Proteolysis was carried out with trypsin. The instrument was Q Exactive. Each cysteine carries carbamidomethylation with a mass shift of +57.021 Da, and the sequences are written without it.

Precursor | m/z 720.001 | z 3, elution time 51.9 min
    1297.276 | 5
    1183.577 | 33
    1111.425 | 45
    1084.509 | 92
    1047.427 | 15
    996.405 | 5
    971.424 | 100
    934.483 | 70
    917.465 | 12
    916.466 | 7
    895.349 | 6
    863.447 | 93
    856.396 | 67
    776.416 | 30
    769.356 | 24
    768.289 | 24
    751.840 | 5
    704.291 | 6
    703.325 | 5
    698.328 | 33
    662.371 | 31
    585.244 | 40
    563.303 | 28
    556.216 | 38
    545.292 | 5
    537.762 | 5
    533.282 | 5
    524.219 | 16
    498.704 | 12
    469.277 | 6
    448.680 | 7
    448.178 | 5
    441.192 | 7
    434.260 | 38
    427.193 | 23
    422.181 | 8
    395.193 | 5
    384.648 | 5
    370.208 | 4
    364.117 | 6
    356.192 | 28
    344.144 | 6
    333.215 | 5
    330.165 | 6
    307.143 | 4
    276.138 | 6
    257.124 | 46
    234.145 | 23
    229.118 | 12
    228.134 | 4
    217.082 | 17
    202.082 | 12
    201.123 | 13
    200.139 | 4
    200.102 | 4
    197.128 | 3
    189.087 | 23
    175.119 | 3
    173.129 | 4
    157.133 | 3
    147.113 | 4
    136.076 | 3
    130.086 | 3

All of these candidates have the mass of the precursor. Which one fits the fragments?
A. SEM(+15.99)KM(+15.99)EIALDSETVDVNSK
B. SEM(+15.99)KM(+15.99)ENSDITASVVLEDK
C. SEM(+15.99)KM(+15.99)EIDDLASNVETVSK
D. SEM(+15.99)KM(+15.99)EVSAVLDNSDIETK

Answer: C

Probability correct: 99%
Peaks accounted for:
* 130.086 = y1-NH3
* 147.113 = y1
* 173.129 = internal TV-CO
* 189.087 = a2
* 201.123 = internal TV
* 202.082 = internal SN
* 217.082 = b2
* 229.118 = internal ID
* 234.145 = y2
* 276.138 = internal M(+15.99)K
* 330.165 = internal VET
* 333.215 = y3
* 344.144 = internal IDD
* 364.117 = b3
* 384.648 = b6²⁺
* 434.260 = y4
* 441.192 = b7²⁺
* 498.704 = b8²⁺
* 545.292 = y5-H2O
* 556.216 = b9²⁺
* 563.303 = y5
* 662.371 = y6
* 704.291 = b6-CH4SO
* 768.289 = b6
* 776.416 = y7
* 863.447 = y8
* 916.466 = y9-H2O
* 917.465 = y9-NH3
* 934.483 = y9
* 996.405 = b8
* 1047.427 = b9-CH4SO
* 1111.425 = b9